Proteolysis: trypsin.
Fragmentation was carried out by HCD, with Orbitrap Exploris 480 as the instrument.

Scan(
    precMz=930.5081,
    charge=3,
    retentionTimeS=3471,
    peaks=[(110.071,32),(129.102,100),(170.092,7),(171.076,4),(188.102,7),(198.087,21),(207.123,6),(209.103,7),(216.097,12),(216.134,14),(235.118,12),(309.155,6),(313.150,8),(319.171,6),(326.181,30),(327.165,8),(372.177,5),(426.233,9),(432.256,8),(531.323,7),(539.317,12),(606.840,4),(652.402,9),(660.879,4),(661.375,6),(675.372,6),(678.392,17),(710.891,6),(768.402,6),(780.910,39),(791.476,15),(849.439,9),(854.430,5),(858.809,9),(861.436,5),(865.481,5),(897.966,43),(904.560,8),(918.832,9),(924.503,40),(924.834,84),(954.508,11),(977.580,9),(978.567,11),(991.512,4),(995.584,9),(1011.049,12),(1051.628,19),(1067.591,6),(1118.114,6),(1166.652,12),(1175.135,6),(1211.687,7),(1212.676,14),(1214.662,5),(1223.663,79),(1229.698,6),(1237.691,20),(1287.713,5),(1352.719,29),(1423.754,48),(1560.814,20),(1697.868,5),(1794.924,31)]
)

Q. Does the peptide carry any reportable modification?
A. None to report.

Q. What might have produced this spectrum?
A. {"QSKPNTILLPHHADADFLLFVLSGR": "99%"}

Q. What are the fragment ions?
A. y3 at 319.171, y4 at 432.256, y5 at 531.323, y6 at 678.392, y7 at 791.476, y8 at 904.560, y9 at 1051.628, y10 at 1166.652, y11 at 1237.691, y12 at 1352.719, y13 at 1423.754, y14 at 1560.814, y14++ at 780.910, y15 at 1697.868, y15++ at 849.439, y16 at 1794.924, y16++ at 897.966, y17++ at 954.508, y18++ at 1011.049, y19++ at 1067.591, y20++ at 1118.114, y21++ at 1175.135, y22++ at 1223.663, y23++ at 1287.713, y23+++ at 858.809, b2 at 216.097, b9 at 995.584, b11 at 1229.698, y22-H2O++ at 1214.662, b2-H2O at 198.087, b3-H2O at 326.181, b3-NH3 at 327.165, b8-NH3 at 865.481, b9-H2O at 977.580, b9-NH3 at 978.567, b11-H2O at 1211.687, b11-NH3 at 1212.676, b11-NH3++ at 606.840, b12-NH3++ at 675.372, b13-NH3++ at 710.891, b14-NH3++ at 768.402, b16-NH3++ at 861.436, b18-NH3++ at 991.512, a2 at 188.102, precursor-H2O+++ at 924.503, precursor-NH3+++ at 924.834, internal PH-CO at 207.123, internal HA at 209.103, internal SK at 216.134, internal PH at 235.118, internal PNT at 313.150, internal PHH at 372.177, internal PNTI at 426.233, internal PNTIL at 539.317, internal PNTILL at 652.402, imm. H at 110.071